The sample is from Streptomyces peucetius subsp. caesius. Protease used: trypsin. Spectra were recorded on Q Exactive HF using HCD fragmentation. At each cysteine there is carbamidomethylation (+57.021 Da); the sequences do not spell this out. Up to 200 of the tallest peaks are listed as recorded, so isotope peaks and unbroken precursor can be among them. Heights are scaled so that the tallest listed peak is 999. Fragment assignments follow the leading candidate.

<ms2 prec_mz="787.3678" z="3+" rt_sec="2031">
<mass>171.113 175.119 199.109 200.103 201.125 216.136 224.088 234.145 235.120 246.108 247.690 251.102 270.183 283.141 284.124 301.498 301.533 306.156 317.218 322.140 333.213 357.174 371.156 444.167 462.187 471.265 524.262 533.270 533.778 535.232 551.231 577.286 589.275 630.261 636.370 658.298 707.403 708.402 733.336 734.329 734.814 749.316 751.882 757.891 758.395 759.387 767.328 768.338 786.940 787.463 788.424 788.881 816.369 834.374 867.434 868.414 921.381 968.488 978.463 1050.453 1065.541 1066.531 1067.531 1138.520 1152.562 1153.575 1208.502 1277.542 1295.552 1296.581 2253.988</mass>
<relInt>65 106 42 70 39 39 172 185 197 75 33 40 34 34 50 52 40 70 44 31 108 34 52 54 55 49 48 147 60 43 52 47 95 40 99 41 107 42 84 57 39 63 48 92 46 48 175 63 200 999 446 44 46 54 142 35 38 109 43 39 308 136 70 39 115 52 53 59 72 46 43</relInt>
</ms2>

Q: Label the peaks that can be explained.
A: 1065.54 -> y10+, 235.12 -> int. PH, 234.15 -> y2+, 767.33 -> b8+, 533.27 -> y10++, 867.43 -> y8+, 1152.56 -> y11+, 968.49 -> y9+, 333.21 -> y3+, 707.40 -> y7+, 636.37 -> y6+, 589.28 -> int. PHAPGE, 246.11 -> b3+, 1295.55 -> b14+, 306.16 -> int. PHA, 171.11 -> int. PT-CO, 768.34 -> b8+ iso1, 749.32 -> b8-H2O+, 1277.54 -> b14-H2O+, 462.19 -> b5+, 444.17 -> b5-H2O+, 1208.50 -> b13+, 371.16 -> int. PGES, 1153.58 -> y11+ iso1, 284.12 -> int. PGE, 524.26 -> y10-H2O++, 199.11 -> int. PT, 708.40 -> y7+ iso1, 216.14 -> y2-H2O+, 1050.45 -> b11+, 357.17 -> int. ASPT

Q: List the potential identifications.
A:
  SGTTDPHAPGESASPTCAGFVVSK	0.99

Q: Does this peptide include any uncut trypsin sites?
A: No, none.

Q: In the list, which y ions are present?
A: y2, y3, y6, y7, y8, y9, y10 and y11.

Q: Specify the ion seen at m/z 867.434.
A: You are looking at y8+ at m/z 867.434, which corresponds to the last 8 residues (CAGFVVSK), charge 1+.

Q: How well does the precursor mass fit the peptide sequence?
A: A theoretical m/z of 787.3656 puts the error at +2.8 ppm.